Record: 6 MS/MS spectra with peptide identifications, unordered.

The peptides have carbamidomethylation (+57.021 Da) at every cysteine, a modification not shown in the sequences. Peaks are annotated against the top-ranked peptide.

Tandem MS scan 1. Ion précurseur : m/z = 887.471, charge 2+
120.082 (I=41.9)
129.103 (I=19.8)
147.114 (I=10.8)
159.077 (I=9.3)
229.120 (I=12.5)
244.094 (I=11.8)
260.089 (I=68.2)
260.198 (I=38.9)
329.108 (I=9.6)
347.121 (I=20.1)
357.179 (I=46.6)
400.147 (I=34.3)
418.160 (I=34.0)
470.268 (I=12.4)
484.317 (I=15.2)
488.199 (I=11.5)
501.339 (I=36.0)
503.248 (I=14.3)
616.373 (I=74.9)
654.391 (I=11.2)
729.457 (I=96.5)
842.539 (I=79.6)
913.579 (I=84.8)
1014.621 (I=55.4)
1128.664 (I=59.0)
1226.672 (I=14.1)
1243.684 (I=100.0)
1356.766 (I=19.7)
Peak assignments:
* 147.114 = y1 +K
* 260.198 = y2 +L
* 501.339 = y4 +QI
* 616.373 = y5 +D
* 729.457 = y6 +I
* 842.539 = y7 +I
* 913.579 = y8 +A
* 1014.621 = y9 +T
* 1128.664 = y10 +N
* 1243.684 = y11 +D
* 1356.766 = y12 +L
* 159.077 = b2 +AS
* 418.160 = b5 +SGD
* 129.103 = y1-18
* 484.317 = y4-17
* 1226.672 = y11-17
* 400.147 = b5-18
* 229.120 = internal-DL
* 244.094 = internal-DQ
* 260.089 = internal-SGD
* 347.121 = internal-SSGD
* 357.179 = internal-IDQ
Best candidate: ASSGDLDNTAIIDQILK
Probability correct: 0.99
Lower-ranked matches: none close
Formula: C75H128N20O29

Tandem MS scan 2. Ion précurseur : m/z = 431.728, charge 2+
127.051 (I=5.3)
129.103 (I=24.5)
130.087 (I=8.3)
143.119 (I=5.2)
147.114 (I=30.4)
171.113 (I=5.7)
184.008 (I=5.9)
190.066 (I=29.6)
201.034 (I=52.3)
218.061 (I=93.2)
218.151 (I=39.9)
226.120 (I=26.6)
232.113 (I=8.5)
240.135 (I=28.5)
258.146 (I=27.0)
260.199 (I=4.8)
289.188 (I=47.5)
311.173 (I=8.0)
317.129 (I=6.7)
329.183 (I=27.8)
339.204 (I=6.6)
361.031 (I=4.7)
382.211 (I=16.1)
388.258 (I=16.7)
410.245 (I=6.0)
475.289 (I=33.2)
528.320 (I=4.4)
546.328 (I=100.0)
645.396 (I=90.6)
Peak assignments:
* 147.114 = y1 +K
* 218.151 = y2 +A
* 289.188 = y3 +A
* 388.258 = y4 +V
* 475.289 = y5 +S
* 546.328 = y6 +A
* 645.396 = y7 +V
* 218.061 = b2 +GC
* 317.129 = b3 +V
* 129.103 = y1-18
* 130.087 = y1-17
* 528.320 = y6-18
* 190.066 = a2
* 143.119 = internal-VA-28
* 171.113 = internal-VA
* 240.135 = internal-VAS-18
* 258.146 = internal-VAS
* 329.183 = internal-ASVA
Best candidate: GCVASVAAK
Probability correct: 0.99
Lower-ranked matches: none close
Formula: C35H63N11O12S
Protein: Cysteine synthase, chloroplastic/chromoplastic (OASB, P47999)
Protein's organism: Arabidopsis thaliana

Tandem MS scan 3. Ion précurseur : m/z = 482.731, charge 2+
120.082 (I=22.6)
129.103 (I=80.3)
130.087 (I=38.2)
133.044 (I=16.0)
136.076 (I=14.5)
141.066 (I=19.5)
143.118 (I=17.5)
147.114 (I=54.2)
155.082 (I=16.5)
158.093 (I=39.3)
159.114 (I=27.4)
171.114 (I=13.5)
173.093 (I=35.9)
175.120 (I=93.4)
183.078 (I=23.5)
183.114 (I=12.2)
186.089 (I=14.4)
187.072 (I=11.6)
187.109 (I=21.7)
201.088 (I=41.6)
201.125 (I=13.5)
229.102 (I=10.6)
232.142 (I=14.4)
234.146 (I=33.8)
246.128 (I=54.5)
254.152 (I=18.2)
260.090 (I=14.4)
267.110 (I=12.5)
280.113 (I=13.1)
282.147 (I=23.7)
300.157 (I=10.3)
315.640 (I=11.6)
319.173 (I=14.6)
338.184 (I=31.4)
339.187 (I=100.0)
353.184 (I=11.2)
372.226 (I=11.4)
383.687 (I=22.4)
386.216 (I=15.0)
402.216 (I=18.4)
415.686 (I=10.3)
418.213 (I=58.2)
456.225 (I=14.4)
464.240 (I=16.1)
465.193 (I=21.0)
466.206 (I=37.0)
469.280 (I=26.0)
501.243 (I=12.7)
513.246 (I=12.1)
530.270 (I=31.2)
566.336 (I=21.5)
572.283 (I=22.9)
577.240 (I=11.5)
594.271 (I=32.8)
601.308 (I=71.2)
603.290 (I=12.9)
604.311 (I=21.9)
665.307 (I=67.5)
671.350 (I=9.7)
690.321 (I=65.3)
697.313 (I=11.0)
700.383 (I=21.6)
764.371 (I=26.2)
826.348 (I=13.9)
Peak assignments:
* 175.120 = y1 +R
* 232.142 = y2 +G
* 319.173 = y3 +S
* 466.206 = y4 +M[Oxidation]
* 594.271 = y5 +Q
* 665.307 = y6 +A
* 764.371 = y7 +V
* 418.213 = y8^2+ +A
* 201.088 = b2 +EA
* 300.157 = b3 +V
* 158.093 = y1-17
* 530.270 = y5-64
* 577.240 = y5-17
* 601.308 = y6-64
* 183.078 = b2-18
* 282.147 = b3-18
* 353.184 = b4-18
* 173.093 = a2
Best candidate: EAVAQM[Oxidation]SGR
Probability correct: 0.99
Lower-ranked matches: none close
Formula: C37H65N13O15S

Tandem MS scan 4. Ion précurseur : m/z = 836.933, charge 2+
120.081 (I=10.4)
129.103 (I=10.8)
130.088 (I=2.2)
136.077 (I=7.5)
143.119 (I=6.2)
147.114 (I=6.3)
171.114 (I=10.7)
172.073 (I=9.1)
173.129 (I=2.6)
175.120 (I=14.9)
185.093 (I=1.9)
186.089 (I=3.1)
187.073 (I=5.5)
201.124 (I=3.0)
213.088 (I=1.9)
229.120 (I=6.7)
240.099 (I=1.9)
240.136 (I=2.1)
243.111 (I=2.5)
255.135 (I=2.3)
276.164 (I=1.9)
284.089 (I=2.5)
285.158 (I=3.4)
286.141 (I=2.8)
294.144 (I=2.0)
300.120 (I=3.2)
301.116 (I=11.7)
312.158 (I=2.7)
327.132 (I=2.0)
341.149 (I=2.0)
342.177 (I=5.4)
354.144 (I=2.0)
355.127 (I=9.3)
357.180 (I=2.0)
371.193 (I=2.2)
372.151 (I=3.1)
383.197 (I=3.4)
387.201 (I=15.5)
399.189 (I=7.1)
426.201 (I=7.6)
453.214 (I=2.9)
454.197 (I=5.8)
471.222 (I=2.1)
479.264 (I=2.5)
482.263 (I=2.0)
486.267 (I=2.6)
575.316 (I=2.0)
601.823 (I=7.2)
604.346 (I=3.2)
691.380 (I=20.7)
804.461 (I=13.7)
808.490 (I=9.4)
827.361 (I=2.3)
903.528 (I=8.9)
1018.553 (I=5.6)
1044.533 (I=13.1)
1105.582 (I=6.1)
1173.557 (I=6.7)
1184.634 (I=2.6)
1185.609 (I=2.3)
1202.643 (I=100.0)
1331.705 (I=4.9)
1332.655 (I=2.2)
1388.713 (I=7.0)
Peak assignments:
* 175.120 = y1 +R
* 276.164 = y2 +T
* 604.346 = y6
* 691.380 = y7 +S
* 804.461 = y8 +I
* 903.528 = y9 +V
* 1018.553 = y10 +D
* 1105.582 = y11 +S
* 1202.643 = y12 +P
* 601.823 = y12^2+
* 1331.705 = y13 +E
* 1388.713 = y14 +G
* 171.114 = b2 +VA
* 285.158 = b3 +N
* 342.177 = b4 +G
* 471.222 = b5 +E
* 1184.634 = y12-18
* 1185.609 = y12-17
* 453.214 = b5-18
* 454.197 = b5-17
* 143.119 = a2
* 172.073 = internal-NG
* 173.129 = internal-IS-28
* 185.093 = internal-PS
* 186.089 = internal-AN
* 187.073 = internal-GE
* 201.124 = internal-IS
* 243.111 = internal-ANG
* 300.120 = internal-PSD
* 301.116 = internal-NGE
* 372.151 = internal-ANGE
* 399.189 = internal-PSDV
Best candidate: VANGEPSDVISGGTITR
Probability correct: 0.99
Lower-ranked matches: none close
Formula: C69H117N21O27

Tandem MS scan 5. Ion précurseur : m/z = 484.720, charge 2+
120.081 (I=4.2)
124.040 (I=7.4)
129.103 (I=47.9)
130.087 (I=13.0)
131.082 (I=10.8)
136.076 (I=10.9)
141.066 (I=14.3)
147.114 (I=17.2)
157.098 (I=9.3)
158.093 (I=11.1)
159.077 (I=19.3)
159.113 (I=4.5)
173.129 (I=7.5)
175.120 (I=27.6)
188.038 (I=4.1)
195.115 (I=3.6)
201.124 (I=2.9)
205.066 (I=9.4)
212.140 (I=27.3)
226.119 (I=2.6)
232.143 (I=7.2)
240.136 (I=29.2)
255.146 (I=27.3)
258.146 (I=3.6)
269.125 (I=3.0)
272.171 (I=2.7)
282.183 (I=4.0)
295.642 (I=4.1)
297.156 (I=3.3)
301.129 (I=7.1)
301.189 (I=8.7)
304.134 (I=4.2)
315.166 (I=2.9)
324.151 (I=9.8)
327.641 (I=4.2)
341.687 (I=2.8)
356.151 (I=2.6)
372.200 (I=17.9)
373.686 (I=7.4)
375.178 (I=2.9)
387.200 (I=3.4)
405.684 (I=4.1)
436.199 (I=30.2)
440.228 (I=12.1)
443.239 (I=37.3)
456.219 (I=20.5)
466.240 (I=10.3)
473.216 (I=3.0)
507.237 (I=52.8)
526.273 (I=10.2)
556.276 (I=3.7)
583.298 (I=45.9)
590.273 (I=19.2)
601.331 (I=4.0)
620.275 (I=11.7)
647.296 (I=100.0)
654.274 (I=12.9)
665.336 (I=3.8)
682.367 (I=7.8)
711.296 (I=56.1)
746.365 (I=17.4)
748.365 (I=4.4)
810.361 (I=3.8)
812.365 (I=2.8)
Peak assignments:
* 175.120 = y1 +R
* 232.143 = y2 +G
* 436.199 = y4 +GM[Oxidation]
* 507.237 = y5 +A
* 654.274 = y6 +M[Oxidation]
* 327.641 = y6^2+
* 711.296 = y7 +G
* 356.151 = y7^2+
* 810.361 = y8 +V
* 405.684 = y8^2+
* 159.077 = b2 +GT
* 258.146 = b3 +V
* 315.166 = b4 +G
* 158.093 = y1-17
* 372.200 = y4-64
* 443.239 = y5-64
* 590.273 = y6-64
* 295.642 = y6-64^2+
* 647.296 = y7-64
* 324.151 = y7-64^2+
* 746.365 = y8-64
* 373.686 = y8-64^2+
* 141.066 = b2-18
* 240.136 = b3-18
* 297.156 = b4-18
* 131.082 = a2
* 304.134 = internal-VGM[Oxidation]
Best candidate: GTVGM[Oxidation]AGM[Oxidation]GR
Probability correct: 0.99
Lower-ranked matches: none close
Formula: C36H65N13O14S2

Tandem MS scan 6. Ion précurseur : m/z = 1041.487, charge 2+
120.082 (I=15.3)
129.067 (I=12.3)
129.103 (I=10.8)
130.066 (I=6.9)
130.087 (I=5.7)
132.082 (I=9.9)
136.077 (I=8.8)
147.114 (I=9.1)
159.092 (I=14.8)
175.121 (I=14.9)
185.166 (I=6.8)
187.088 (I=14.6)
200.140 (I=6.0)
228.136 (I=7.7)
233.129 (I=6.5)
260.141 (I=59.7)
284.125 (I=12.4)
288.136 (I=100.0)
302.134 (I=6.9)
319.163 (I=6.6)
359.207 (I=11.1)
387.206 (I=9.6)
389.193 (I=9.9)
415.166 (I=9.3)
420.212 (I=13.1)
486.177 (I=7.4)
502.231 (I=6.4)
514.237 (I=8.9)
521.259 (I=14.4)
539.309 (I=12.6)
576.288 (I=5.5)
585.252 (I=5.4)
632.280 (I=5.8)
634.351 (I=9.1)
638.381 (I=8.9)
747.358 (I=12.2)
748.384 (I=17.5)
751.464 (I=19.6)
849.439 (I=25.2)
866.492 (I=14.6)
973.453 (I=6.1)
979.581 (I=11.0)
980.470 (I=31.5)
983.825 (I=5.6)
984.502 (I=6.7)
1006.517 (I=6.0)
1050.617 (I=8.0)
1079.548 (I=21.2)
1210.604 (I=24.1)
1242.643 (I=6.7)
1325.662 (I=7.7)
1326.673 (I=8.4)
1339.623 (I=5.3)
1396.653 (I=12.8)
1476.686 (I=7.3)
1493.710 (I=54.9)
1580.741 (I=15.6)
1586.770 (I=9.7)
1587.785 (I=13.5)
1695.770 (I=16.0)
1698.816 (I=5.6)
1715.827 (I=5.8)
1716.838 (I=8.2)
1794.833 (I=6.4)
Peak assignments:
* 147.114 = y1 +K
* 319.163 = y3 +GD
* 420.212 = y4 +T
* 521.259 = y5 +T
* 634.351 = y6 +L
* 748.384 = y7 +N
* 849.439 = y8 +T
* 980.470 = y9 +M
* 1079.548 = y10 +V
* 1339.623 = y12 +EM
* 1396.653 = y13 +G
* 1493.710 = y14 +P
* 747.358 = y14^2+
* 1580.741 = y15 +S
* 1695.770 = y16 +D
* 1794.833 = y17 +V
* 288.136 = b2 +TW
* 387.206 = b3 +V
* 502.231 = b4 +D
* 129.103 = y1-18
* 130.087 = y1-17
* 302.134 = y3-17
* 1476.686 = y14-17
* 260.141 = a2
* 359.207 = a3
* 200.140 = internal-NL-28
* 228.136 = internal-NL
* 284.125 = internal-PGE
* 415.166 = internal-PGEM
* 514.237 = internal-PGEMV
* 159.092 = Imm-W
Best candidate: TWVDSPGEMVMTNLTTGDK
Probability correct: 0.99
Lower-ranked matches: none close
Formula: C88H140N22O32S2

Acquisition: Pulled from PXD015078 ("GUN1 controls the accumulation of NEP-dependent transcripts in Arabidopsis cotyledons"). The sample is from Arabidopsis thaliana. Proteolysis: trypsin. Instrument of acquisition: Q Exactive.